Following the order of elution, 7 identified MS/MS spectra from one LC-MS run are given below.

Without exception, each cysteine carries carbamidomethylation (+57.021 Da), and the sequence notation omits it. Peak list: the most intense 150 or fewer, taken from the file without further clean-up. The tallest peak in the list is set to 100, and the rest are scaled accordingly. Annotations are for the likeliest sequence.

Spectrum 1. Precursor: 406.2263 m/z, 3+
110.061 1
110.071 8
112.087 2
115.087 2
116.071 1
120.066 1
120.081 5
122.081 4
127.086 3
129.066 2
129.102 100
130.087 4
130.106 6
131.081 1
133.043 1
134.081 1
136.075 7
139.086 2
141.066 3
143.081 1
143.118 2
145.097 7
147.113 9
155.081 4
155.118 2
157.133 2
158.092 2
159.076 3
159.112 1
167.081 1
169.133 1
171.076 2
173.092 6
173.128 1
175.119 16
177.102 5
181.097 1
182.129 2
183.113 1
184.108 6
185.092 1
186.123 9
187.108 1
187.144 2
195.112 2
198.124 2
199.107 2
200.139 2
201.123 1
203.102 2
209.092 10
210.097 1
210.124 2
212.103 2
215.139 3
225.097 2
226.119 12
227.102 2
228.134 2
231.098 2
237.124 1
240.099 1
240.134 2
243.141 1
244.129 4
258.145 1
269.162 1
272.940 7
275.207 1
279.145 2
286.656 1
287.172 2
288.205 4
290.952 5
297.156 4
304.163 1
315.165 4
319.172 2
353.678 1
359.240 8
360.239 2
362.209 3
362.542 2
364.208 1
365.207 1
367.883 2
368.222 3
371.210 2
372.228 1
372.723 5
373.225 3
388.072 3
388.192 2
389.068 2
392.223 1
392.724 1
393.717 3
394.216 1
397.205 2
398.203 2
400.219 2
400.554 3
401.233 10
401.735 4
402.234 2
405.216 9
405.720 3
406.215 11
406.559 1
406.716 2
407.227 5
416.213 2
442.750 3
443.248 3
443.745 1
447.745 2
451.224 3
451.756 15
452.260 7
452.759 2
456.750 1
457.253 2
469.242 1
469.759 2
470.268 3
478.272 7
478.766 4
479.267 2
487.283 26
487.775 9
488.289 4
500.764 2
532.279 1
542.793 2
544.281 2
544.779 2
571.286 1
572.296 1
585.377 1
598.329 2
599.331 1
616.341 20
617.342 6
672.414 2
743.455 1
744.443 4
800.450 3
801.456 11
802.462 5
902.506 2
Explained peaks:
ion	m/z
immonium R-NH3	112.09
y1-NH3	158.09
y1	175.12
b2-H2O	226.12
b2-NH3	227.10
b5 2+	237.12
b2	244.13
a3	287.17
y2	288.21
b3-H2O	297.16
b3	315.17
y3	359.24
y6-NH3 2+	364.21
y10 3+	367.88
y6 2+	372.72
y6 2+ iso1	373.23
y7-H2O 2+	392.22
y7-NH3 2+	392.72
b4-H2O	398.20
parent-H2O 3+	400.22
parent-NH3 3+	400.55
y7 2+	401.23
y7 2+ iso1	401.74
y7 2+ iso2	402.23
b4	416.21
y8-H2O 2+	442.75
y8-NH3 2+	443.25
y8-NH3 2+ iso1	443.75
y8 2+	451.76
y8 2+ iso1	452.26
y8 2+ iso2	452.76
y4-NH3	470.27
y9-H2O 2+	478.27
y9-NH3 2+	478.77
y9-NH3 2+ iso1	479.27
y5-H2O	598.33
y5-H2O iso1	599.33
y5	616.34
y5 iso1	617.34
y6	744.44
y7	801.46
y7 iso1	802.46
y8	902.51
Sequence: DKATGKEQAIR
Confidence: secure
Intensity explained: 32% | Order not shown by the fragments: E7-Q8

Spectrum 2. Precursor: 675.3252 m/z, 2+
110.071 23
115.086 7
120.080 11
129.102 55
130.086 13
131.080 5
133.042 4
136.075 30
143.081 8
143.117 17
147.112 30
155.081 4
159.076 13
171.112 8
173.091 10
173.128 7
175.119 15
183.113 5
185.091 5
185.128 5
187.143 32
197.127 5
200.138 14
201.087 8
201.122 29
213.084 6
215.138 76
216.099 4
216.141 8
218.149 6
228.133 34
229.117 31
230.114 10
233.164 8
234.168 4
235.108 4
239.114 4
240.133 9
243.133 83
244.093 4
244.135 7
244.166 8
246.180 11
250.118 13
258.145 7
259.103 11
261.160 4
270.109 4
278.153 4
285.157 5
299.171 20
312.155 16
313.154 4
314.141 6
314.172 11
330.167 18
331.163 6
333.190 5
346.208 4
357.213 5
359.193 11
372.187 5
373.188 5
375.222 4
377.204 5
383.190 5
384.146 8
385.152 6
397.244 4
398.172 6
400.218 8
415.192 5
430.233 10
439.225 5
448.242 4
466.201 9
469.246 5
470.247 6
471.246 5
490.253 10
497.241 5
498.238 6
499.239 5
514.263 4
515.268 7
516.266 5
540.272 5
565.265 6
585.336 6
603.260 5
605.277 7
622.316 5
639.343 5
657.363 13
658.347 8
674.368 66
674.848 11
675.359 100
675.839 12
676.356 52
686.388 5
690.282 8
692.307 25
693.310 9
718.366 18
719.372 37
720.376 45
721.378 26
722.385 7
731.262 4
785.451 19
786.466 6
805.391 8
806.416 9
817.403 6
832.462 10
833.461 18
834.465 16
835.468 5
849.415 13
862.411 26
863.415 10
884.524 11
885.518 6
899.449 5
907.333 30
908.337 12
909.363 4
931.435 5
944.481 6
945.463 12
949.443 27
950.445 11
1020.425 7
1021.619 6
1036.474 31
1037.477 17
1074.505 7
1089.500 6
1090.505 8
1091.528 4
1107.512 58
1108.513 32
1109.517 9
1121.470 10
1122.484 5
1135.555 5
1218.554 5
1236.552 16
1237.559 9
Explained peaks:
ion	m/z
y1-H2O	129.10
y1-NH3	130.09
y1	147.11
a2	215.14
a2 iso1	216.14
int. SGL-H2O	240.13
b2	243.13
b2 iso1	244.14
y2	246.18
int. SGL	258.15
b3	314.17
y3-H2O	357.21
y3	375.22
b4-H2O	383.19
y4	490.25
y5	605.28
y6	692.31
y6 iso1	693.31
y7	805.39
y8	862.41
y8 iso1	863.42
y9-H2O	931.44
y9	949.44
y9 iso1	950.45
y10	1036.47
y10 iso1	1037.48
y11-H2O	1089.50
y11-H2O iso1	1090.51
y11	1107.51
y11 iso1	1108.51
y11 iso2	1109.52
y12-H2O	1218.55
y12	1236.55
y12 iso1	1237.56
Sequence: IEASSGLSDDEVK
Confidence: secure
Intensity explained: 33% | Order not shown by the fragments: none

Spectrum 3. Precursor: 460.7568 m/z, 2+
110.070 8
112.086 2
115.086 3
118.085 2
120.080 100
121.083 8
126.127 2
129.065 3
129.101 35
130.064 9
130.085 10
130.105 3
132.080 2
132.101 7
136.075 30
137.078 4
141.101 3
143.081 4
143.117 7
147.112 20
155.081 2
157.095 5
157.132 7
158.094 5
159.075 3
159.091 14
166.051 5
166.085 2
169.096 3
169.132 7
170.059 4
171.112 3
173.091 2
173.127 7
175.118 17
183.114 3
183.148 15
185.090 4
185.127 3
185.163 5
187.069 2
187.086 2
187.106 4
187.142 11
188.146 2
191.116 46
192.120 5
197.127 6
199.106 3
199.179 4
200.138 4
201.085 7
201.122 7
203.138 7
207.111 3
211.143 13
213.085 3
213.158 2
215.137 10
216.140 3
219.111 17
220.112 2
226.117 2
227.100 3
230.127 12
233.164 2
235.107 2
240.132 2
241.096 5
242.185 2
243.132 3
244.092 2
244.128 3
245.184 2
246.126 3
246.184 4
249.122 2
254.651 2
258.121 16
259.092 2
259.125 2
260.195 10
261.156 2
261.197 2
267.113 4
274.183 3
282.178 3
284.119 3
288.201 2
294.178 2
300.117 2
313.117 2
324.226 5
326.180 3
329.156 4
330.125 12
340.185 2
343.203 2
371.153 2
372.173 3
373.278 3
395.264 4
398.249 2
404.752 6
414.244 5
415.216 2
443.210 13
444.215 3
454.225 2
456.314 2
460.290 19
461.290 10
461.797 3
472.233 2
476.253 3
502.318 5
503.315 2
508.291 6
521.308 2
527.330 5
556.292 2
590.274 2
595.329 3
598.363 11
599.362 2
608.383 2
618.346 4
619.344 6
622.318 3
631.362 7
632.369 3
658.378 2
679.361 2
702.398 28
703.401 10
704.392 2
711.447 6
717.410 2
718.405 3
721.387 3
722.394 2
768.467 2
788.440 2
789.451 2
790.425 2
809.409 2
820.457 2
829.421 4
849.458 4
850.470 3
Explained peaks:
ion	m/z
immonium F	120.08
immonium F iso1	121.08
y1-H2O	129.10
y1-NH3	130.09
y1-H2O iso1	130.11
y1	147.11
a2	191.12
a2 iso1	192.12
b2	219.11
b2 iso1	220.11
y2-H2O	242.19
y2	260.20
y2 iso1	261.20
int. AEE	330.13
int. EEL	372.17
y3	373.28
int. AEEL	443.21
int. AEEL iso1	444.22
y4	502.32
y5	631.36
y5 iso1	632.37
y6	702.40
y6 iso1	703.40
y7	849.46
Sequence: AFAEELLK
Confidence: secure
Intensity explained: 39% | Order not shown by the fragments: none

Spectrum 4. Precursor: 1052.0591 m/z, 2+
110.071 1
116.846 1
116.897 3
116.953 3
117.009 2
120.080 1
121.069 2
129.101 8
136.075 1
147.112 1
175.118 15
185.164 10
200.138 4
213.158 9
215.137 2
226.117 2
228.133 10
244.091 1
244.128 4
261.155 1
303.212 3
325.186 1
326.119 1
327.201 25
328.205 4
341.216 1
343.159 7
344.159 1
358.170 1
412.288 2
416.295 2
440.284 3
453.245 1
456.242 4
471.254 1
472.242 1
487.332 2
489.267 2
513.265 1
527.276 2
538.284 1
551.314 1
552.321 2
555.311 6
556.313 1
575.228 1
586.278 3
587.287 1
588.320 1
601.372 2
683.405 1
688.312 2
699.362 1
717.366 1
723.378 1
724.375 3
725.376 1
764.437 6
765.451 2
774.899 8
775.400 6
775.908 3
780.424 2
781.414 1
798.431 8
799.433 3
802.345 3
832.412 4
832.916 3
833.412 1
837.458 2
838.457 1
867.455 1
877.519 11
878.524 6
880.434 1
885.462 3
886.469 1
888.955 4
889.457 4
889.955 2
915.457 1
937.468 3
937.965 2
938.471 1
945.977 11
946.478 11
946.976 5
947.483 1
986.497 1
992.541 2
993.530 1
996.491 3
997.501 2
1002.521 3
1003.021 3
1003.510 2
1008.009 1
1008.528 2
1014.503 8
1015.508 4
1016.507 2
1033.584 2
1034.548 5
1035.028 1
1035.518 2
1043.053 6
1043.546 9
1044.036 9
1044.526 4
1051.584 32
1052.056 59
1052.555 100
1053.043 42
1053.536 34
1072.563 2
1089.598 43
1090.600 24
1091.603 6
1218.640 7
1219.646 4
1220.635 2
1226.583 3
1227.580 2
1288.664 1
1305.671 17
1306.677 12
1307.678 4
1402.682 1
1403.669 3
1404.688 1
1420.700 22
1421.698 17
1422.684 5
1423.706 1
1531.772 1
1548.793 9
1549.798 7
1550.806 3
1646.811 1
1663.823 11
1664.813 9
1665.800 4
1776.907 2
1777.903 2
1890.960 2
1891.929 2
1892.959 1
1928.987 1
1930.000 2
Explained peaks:
ion	m/z
immonium Y	136.08
y1	175.12
a2	185.16
int. IN-CO	200.14
b2	213.16
int. IN	228.13
int. DK	244.13
y2	303.21
b3	327.20
b3 iso1	328.21
int. INL	341.22
int. NLD	343.16
int. NLD iso1	344.16
a4	412.29
y3	416.30
b4	440.28
int. INLD	456.24
int. NLDK	471.25
y4	487.33
b5-NH3	538.28
b5	555.31
b5 iso1	556.31
y5	601.37
b6	683.41
y6	764.44
y13 2+	774.90
y13 2+ iso1	775.40
y13 2+ iso2	775.91
b7-H2O	780.42
b7	798.43
b7 iso1	799.43
y14 2+	832.41
y14 2+ iso1	832.92
y14 2+ iso2	833.41
b8-H2O	867.46
y7	877.52
y7 iso1	878.52
y15-NH3 2+	880.43
b8	885.46
b8 iso1	886.47
y15 2+	888.96
y15 2+ iso1	889.46
y15 2+ iso2	889.96
y16-NH3 2+	937.47
y16-NH3 2+ iso1	937.97
y16-NH3 2+ iso2	938.47
y16 2+	945.98
y16 2+ iso1	946.48
y16 2+ iso2	946.98
y16 2+ iso3	947.48
y8	992.54
b9-H2O	996.49
b9-H2O iso1	997.50
y17 2+	1002.52
y17 2+ iso1	1003.02
b9	1014.50
b9 iso1	1015.51
b9 iso2	1016.51
parent-H2O 2+	1043.05
parent-NH3 2+	1043.55
parent 2+	1052.06
parent 2+ iso1	1052.56
y9-NH3	1072.56
y9	1089.60
y9 iso1	1090.60
y9 iso2	1091.60
y10	1218.64
y10 iso1	1219.65
b11	1226.58
b11 iso1	1227.58
y11	1305.67
y11 iso1	1306.68
y11 iso2	1307.68
y12-H2O	1402.68
y12-NH3	1403.67
y12	1420.70
y12 iso1	1421.70
y13-NH3	1531.77
y13	1548.79
y13 iso1	1549.80
y13 iso2	1550.81
y14	1663.82
y14 iso1	1664.81
y15	1776.91
y15 iso1	1777.90
y16	1890.96
b17	1928.99
b17 iso1	1930.00
Sequence: VINLDKDSEPDIYNAIKR
Confidence: secure
Intensity explained: 74% | Order not shown by the fragments: none

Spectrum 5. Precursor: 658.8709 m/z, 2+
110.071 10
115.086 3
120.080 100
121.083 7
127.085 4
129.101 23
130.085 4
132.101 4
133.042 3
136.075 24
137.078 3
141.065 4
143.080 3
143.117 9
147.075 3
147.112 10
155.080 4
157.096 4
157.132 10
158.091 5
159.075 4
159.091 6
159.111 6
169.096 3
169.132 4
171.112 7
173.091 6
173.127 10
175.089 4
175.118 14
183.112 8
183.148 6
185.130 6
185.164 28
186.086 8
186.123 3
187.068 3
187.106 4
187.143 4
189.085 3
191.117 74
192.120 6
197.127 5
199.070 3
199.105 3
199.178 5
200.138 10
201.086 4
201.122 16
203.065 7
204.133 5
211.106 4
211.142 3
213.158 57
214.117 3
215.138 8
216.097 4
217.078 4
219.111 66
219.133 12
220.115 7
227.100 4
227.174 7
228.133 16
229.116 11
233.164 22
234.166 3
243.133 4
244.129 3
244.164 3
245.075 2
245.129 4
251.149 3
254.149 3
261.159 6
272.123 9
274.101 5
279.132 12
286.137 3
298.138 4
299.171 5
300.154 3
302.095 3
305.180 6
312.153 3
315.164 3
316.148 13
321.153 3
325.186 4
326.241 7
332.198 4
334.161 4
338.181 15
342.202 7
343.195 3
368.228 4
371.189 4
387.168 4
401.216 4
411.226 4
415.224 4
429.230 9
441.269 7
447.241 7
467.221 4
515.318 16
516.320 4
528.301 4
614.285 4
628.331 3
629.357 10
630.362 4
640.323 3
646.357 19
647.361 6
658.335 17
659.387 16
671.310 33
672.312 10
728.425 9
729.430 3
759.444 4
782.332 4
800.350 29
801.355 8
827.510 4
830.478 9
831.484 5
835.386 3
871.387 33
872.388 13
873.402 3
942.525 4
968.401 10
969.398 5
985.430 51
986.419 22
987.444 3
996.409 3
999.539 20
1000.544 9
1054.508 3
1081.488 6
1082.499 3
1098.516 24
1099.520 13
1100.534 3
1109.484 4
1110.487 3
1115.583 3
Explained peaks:
ion	m/z
immonium F	120.08
immonium F iso1	121.08
y1-H2O	129.10
y1-NH3	130.09
y1	147.11
y2-H2O	186.12
y2-NH3	187.11
a2	191.12
a2 iso1	192.12
y2	204.13
b2	219.11
b2 iso1	220.12
int. AVG	228.13
int. VGD	272.12
y3	305.18
int. NPI	325.19
int. VGDV	371.19
y5	515.32
y5 iso1	516.32
y6	629.36
y6 iso1	630.36
y7	728.43
y7 iso1	729.43
y9	942.53
y10	999.54
y10 iso1	1000.54
Sequence: FAVGDVVNPITGK
Confidence: probable
Intensity explained: 31% | Order not shown by the fragments: F1-A2, D5-V6, P9-I10

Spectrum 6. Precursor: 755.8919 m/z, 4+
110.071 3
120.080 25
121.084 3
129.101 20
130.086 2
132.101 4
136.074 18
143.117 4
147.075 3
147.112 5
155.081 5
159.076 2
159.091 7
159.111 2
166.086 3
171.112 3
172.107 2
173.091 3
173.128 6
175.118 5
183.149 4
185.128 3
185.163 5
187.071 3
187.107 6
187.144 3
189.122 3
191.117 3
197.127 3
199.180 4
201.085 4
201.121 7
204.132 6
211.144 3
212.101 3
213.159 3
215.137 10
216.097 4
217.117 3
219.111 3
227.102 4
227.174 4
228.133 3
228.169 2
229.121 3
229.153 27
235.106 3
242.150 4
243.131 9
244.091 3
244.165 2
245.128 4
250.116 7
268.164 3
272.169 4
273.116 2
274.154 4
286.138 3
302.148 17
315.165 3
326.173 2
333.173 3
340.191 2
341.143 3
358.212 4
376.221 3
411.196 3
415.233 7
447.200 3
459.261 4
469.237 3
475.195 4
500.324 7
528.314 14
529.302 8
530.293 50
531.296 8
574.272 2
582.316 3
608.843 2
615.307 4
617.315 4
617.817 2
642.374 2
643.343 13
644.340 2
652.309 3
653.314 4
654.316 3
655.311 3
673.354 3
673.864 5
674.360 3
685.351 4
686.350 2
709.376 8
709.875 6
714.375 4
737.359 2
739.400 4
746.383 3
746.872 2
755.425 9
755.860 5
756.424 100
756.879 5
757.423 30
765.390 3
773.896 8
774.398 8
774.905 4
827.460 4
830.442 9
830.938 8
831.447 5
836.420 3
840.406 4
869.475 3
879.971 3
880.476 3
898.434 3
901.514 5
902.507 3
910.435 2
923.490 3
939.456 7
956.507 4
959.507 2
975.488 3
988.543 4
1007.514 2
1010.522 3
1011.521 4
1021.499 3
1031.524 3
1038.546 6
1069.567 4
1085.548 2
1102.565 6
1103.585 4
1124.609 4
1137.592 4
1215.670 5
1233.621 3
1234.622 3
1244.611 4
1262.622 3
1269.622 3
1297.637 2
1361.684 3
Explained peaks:
ion	m/z
immonium F	120.08
immonium F iso1	121.08
y1-H2O	129.10
y1-NH3	130.09
y1	147.11
y2-NH3	187.11
y2	204.13
b2-NH3	211.14
b2	228.17
int. VEG	286.14
y3-H2O	315.17
int. PVE	326.17
y3	333.17
y5	529.30
b6	642.37
y12 2+	673.86
y12 2+ iso1	674.36
y13 2+	709.38
y13 2+ iso1	709.88
y14-NH3 2+	765.39
y14 2+	773.90
y14 2+ iso1	774.40
y14 2+ iso2	774.91
y15 2+	830.44
y15 2+ iso1	830.94
y15 2+ iso2	831.45
y16 2+	879.97
y16 2+ iso1	880.48
y8	901.51
y17 2+	923.49
b9	959.51
y9	988.54
parent 3+	1007.51
y19 2+	1031.52
y10-NH3	1085.55
y10	1102.57
y11	1215.67
b12-H2O	1244.61
b12	1262.62
b13	1361.68
Sequence: VKATIESTEDTSVIEAMLNSPFKPVEGK
Confidence: probable
Intensity explained: 24% | Order not shown by the fragments: V1-K2, A3-E6, S7-E9, D10-T11, P21-K23, P24-V25

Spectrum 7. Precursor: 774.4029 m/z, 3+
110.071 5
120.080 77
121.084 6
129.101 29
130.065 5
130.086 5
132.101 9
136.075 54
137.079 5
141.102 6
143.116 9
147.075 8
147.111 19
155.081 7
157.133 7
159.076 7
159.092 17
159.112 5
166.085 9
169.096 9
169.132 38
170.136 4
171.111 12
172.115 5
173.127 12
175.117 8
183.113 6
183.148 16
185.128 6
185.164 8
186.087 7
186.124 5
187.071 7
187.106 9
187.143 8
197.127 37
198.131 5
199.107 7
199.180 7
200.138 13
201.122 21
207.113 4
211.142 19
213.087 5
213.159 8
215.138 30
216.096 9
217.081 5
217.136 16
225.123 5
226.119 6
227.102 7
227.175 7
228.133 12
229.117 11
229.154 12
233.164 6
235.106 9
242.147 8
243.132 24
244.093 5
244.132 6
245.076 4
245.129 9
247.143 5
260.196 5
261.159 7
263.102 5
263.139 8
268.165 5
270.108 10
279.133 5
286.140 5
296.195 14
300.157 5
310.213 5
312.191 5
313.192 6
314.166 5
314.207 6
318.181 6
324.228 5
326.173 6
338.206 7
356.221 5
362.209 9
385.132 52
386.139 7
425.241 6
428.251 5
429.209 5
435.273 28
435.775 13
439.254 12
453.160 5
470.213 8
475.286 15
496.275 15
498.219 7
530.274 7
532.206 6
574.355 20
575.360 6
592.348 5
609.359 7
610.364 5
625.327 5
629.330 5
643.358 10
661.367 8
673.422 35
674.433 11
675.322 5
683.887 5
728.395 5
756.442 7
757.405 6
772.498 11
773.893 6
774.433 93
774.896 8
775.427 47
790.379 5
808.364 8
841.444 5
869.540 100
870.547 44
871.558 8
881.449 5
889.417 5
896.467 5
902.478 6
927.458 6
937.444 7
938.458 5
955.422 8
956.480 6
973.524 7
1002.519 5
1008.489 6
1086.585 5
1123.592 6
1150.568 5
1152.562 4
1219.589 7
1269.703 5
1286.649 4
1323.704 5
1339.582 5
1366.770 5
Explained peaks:
ion	m/z
immonium F	120.08
immonium F iso1	121.08
y1-H2O	129.10
y1-NH3	130.09
immonium Y	136.08
immonium Y iso1	137.08
y1	147.11
y4-NH3 2+	201.12
a2	215.14
int. GSA	216.10
b2-H2O	225.12
b2	243.13
y2	260.20
int. PGD	270.11
int. PVV	296.20
int. IPV	310.21
y3-NH3	314.21
b3-H2O	338.21
b3	356.22
int. PGDD	385.13
int. PGDD iso1	386.14
b4-H2O	425.24
y9 2+	435.27
y9 2+ iso1	435.78
int. SSYD	453.16
y5	475.29
int. PGDDI	498.22
b5	530.27
y6	574.36
y6 iso1	575.36
y7	673.42
b6-H2O	675.32
y14 2+	683.89
y15 2+	757.41
y8	772.50
b7	808.36
y9	869.54
y9 iso1	870.55
y9 iso2	871.56
y17 2+	896.47
b8-H2O	937.44
b8	955.42
y13	1269.70
b12	1339.58
y14	1366.77
Sequence: ELLSSYDFPGDDIPVVVGSALK
Confidence: secure
Intensity explained: 45% | Order not shown by the fragments: E1-L2, Y6-D7, G10-D12, G18-A20

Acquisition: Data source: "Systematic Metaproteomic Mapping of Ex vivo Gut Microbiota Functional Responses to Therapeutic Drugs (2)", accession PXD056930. The digest was prepared with trypsin. Precursors were fragmented using HCD; instrument: Orbitrap Exploris 480.